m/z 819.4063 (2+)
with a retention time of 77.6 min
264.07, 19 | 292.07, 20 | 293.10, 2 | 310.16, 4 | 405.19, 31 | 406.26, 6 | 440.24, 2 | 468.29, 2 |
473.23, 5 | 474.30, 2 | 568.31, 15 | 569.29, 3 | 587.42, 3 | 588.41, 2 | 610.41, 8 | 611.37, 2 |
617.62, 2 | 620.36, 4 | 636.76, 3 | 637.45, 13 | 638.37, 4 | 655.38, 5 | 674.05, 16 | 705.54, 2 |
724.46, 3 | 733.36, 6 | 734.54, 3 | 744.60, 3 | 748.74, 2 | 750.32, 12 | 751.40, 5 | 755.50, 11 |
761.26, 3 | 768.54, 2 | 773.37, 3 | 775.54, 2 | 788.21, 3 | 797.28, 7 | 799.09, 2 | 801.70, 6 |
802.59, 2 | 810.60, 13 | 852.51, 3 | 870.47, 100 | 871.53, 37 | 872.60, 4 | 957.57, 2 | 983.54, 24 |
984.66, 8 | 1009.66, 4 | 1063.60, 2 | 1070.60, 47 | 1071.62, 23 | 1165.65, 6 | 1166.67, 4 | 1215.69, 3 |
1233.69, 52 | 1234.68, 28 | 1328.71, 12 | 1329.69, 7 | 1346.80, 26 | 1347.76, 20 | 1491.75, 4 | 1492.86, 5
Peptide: [Carbamidomethyl]-AYLYSLPYHYYK (0.85)
Modified residues: carbamidomethylation on the N-terminus
Formula: C82H108N16O20
Theoretical neutral mass: 1636.7926 Da
Explained intensity: 86%
Protein match: Acetate kinase (ackA, A6QHP5)
Protein positions: 158-169
Neutral mass: 1636.798 Da
Fragment ions:
- y2, 310.16
- y3, 473.23
- y4, 610.41
- y5, 773.37
- y6, 870.47
- y7, 983.54
- y8, 1070.60
- y9, 1233.69
- y10, 1346.80
- y10^2, 674.05
- b2, 292.07
- b3, 405.19
- b4, 568.31
- b5, 655.38
- b6, 768.54
- b9, 1165.65
- b10, 1328.71
- y6-H2O, 852.51
- y9-H2O, 1215.69
- y11-NH3, 1492.86
- b5-H2O, 637.45
- b6-H2O, 750.32
- a2, 264.07
- y11^2 or y5-H2O, 755.50
- prec-H2O^2, 810.60
- b3+i, 406.26
- y3+i, 474.30
- b4+i, 569.29
- y4+i, 611.37
- b6-H2O+i, 751.40
- y6+i, 871.53
- y7+i, 984.66
- y8+i, 1071.62
- b9+i, 1166.67
- y9+i, 1234.68
- y10+i, 1347.76

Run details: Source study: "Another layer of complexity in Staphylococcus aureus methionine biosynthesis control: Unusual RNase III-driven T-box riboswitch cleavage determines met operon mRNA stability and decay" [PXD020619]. Derived from Staphylococcus aureus subsp. aureus str. Newman. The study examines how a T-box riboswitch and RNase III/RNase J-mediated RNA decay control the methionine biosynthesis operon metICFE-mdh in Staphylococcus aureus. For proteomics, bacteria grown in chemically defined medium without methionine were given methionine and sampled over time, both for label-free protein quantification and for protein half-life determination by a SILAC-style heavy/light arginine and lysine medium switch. Recorded for this sample: strain: Newman; material: cells; medium: chemically defined medium without methionine; treatment: methionine addition after methionine deprivation; dose: 10 mM methionine; time: 240 min after methionine addition; method: Orbitrap Elite, label-free. For digestion, trypsin was used. Fragment ions were generated by CID. Fragment m/z values are accurate only to about 0.5.